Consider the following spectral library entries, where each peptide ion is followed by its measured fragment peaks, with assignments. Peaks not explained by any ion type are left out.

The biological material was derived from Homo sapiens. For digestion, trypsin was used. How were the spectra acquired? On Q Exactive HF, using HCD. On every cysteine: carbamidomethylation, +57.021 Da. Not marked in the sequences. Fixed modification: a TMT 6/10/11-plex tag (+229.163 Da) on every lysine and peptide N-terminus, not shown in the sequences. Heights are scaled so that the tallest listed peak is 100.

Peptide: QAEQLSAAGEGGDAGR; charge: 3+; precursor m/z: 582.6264
<pre>
- 686.367 (100.0) b4
- 558.308 (86.2) b3
- 175.119 (84.2) y1
- 303.177 (61.4) y3
- 429.266 (47.0) b2
- 230.170 (45.4) cleaved tag
- 718.311 (43.2) y8
- 532.247 (40.6) y6
- 158.092 (29.4) y1-NH3
- 358.228 (28.6) b1
- 868.471 (23.3) b6-H2O
- 789.349 (21.8) y9
- 658.372 (15.1) a4
- 799.451 (12.8) b5
- 159.076 (12.7) int(SA)
- 860.385 (11.6) y10
- 187.071 (10.9) int(GE)
- 947.418 (10.7) y11
- 530.314 (10.0) a3
</pre>
How sure: very high, 99%

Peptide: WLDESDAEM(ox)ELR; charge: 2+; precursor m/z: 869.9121
<pre>
- 230.170 (100.0) cleaved tag
- 700.362 (50.7) y6-CH4SO
- 288.203 (48.1) y2
- 644.360 (44.7) b3
- 975.462 (43.5) b6
- 175.119 (41.3) y1
- 416.249 (32.6) b1
- 837.912 (28.0) precursor-CH4SO^2+
- 1031.463 (25.1) y9-CH4SO
- 500.282 (20.6) y4-CH4SO
- 388.254 (18.1) a1
- 1259.574 (16.5) y11-CH4SO
- 1175.542 (15.5) b8
- 158.092 (15.4) y1-NH3
- 773.402 (14.7) b4
- 1046.499 (14.6) b7
- 529.334 (12.5) b2
- 1146.490 (10.8) y10-CH4SO
- 271.176 (10.1) y2-NH3
- 902.422 (9.5) y8-CH4SO
</pre>
How sure: very high, 99%

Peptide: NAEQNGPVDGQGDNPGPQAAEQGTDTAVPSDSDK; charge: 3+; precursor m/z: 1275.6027
<pre>
- 877.445 (100.0) y6
- 376.275 (38.3) y1
- 230.170 (26.8) cleaved tag
- 578.335 (22.8) y3
- 786.394 (19.2) b5
- 544.294 (15.8) b3
- 226.118 (13.5) int(PQ)
- 843.416 (12.5) b6
- 976.514 (12.0) y7
- 672.351 (11.9) b4
- 1154.565 (11.6) b9
- 380.193 (11.1) int(PGPQ)
- 415.250 (9.0) b2
- 859.433 (8.3) y6-H2O
- 1039.538 (8.1) b8
- 344.213 (8.0) b1
- 451.230 (7.5) int(PGPQA)
- 693.362 (7.3) y4
- 297.155 (7.1) int(PQA)
- 522.267 (5.8) int(PGPQAA)
- 780.394 (5.7) y5
- 1011.540 (5.6) a8
- 1148.600 (5.4) y9
- 516.298 (5.2) a3
- 644.356 (5.1) a4
- 1626.734 (5.0) b14 M+1
- 491.303 (4.9) y2
- 1137.538 (4.6) b9-NH3
- 1625.732 (4.4) b14
- 354.177 (4.4) int(GPQA)
- 1047.550 (4.2) y8
- 155.081 (4.2) int(GP)
- 283.140 (4.0) int(GPQ)
</pre>
How sure: very high, 99%